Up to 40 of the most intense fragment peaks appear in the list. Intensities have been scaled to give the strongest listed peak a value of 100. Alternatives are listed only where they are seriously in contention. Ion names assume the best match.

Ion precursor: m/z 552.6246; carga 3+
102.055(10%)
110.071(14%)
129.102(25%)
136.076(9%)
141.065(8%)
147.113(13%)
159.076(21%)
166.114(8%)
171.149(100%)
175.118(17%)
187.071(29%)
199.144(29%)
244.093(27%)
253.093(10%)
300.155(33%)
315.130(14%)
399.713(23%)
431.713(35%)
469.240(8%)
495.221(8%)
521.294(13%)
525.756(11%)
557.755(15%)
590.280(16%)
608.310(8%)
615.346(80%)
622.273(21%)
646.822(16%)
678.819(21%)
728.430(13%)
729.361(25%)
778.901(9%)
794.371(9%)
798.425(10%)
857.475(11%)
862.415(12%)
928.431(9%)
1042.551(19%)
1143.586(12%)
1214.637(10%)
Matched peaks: 102.055 is immonium E, 129.102 is y1-18, 141.065 is int. TG-18, 147.113 is y1, 159.076 is int. TG, 171.149 is a2, 199.144 is b2, 244.093 is int. DQ, 315.130 is int. DQA, 469.240 is int. PNEK, 615.346 is y5, 728.430 is y6, 729.361 is y13^2, 778.901 is y14^2, 857.475 is y7, 928.431 is b9, 1042.551 is y9, 1214.637 is y11
Candidates:
  VVDQATGQEIPNEKK (firm)
Formula: C70H118N20O26
Calculated mass: 1654.8526 Da
Mass error: -0.4 ppm
Backbone bonds with an ion: 8 of 14
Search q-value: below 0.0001
Neutral mass: 1654.852 Da

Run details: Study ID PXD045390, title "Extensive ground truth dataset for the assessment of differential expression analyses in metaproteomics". Proteolytic enzyme: trypsin. Instrument = Orbitrap Exploris 480; fragmentation = HCD.